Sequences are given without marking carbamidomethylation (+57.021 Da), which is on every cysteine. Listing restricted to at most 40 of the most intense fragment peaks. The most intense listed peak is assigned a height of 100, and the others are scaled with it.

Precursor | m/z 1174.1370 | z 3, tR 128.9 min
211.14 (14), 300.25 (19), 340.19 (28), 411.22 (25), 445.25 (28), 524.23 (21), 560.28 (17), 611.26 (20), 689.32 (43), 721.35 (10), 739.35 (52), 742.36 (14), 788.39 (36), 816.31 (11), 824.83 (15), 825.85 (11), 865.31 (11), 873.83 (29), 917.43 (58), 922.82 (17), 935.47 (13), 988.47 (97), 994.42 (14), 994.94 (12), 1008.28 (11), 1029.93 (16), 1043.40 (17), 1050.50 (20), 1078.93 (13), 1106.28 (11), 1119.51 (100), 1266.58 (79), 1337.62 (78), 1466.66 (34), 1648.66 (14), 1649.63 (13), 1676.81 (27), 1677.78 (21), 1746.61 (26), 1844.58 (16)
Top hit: [Gln->pyro-Glu]-QQFHSKPVDS[Phospho]DS[Phospho]DDDPLEAFMAEVEDQAAR
How sure: very high, 99%
Mods: cyclisation to pyroglutamate on the N-terminus, phosphorylation on S10 and phosphorylation on S12 | Elemental formula: C142H212N38O61P2S | Theoretical neutral mass: 3519.3851 Da | Mass error: +1.2 ppm | Protein's organism: Homo sapiens | Residues the ladder does not order: Q1-H4, P7-V8, S10-D15, P16-L17, Q27-R30
Fragment annotation:
211.14 14 PL internal
300.25 19 none
340.19 28 PLE internal
411.22 25 PLEA internal
445.25 28 y4
524.23 21 b4
560.28 17 y5
611.26 20 b5
689.32 43 y6
721.35 10 b6-H2O
739.35 52 b6
742.36 14 none
788.39 36 y7
816.31 11 b14-H3PO4²⁺
824.83 15 none
825.85 11 none
865.31 11 none
873.83 29 b15-H3PO4²⁺
917.43 58 y8
922.82 17 b15²⁺
935.47 13 b8
988.47 97 y9
994.42 14 none
994.94 12 none
1008.28 11 none
1029.93 16 none
1043.40 17 b18-H3PO4²⁺
1050.50 20 b9
1078.93 13 b19-H3PO4²⁺
1106.28 11 none
1119.51 100 y10
1266.58 79 y11
1337.62 78 y12
1466.66 34 y13
1648.66 14 none
1649.63 13 none
1676.81 27 y15
1677.78 21 none
1746.61 26 b15-H3PO4
1844.58 16 none

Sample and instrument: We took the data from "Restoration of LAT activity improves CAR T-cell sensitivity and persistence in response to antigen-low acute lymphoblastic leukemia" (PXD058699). Organism of origin: Homo sapiens. Sample details: strain: Jurkat (CD22BBz CAR clone) co-incubated with NALM6; material: cells; time: 15 min co-incubation; extract: phosphopeptides (TiO2 and Fe-NTA enrichment); fraction: high pH fraction 5. The protein sample was treated with trypsin for digestion. Instrument used: Q Exactive HF-X. Fragmentation used: HCD.